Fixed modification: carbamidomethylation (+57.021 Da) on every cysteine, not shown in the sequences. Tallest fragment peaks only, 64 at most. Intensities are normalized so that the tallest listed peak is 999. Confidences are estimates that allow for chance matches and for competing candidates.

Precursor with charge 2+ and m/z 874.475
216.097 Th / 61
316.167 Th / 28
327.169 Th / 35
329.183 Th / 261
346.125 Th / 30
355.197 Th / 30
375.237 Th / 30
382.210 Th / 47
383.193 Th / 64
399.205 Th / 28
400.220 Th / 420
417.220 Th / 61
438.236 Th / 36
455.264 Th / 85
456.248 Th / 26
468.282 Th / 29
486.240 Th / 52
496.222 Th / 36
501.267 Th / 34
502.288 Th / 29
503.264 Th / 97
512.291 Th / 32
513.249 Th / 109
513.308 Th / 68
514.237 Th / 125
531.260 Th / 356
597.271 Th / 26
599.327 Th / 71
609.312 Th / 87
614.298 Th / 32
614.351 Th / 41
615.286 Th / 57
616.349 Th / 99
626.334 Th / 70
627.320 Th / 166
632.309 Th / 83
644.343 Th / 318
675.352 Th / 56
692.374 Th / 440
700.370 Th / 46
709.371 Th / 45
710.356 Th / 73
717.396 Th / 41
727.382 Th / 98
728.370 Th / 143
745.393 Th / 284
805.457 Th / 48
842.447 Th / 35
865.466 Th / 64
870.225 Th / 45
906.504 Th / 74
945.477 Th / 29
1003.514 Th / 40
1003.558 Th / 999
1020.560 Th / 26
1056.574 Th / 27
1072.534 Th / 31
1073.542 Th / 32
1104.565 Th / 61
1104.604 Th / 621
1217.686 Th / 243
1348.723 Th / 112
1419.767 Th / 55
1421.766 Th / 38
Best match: TNLAMLTPTLPGYTVR (confidence 0.50); else TNLAMLTPTIPGYTVR (confidence 0.50)
Leucine and isoleucine cannot be told apart here.
Precursor neutral mass: 1746.935 Da
Peak identities (top candidate):
216.097: b2+
316.167: int. LAM
329.183: b3+
375.237: y3+
382.210: b4-H2O+
383.193: b4-NH3+
400.220: b4+
417.220: int. AMLT
502.288: y9++
503.264: a5+
513.249: b5-H2O+
514.237: b5-NH3+
531.260: b5+
616.349: a6+
626.334: b6-H2O+
627.320: b6-NH3+
644.343: b6+
675.352: y6-NH3+
692.374: y6+
717.396: a7+
727.382: b7-H2O+
728.370: b7-NH3+
745.393: b7+
805.457: y7+
842.447: b8+
865.466: precursor-H2O++
906.504: y8+
1003.558: y9+
1056.574: b10+
1104.604: y10+
1217.686: y11+
1348.723: y12+
1419.767: y13+

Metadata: Sample: Adineta vaga. Experimental condition: material: whole animal soluble protein extract. Protease: trypsin. The instrument in this experiment was timsTOF Pro.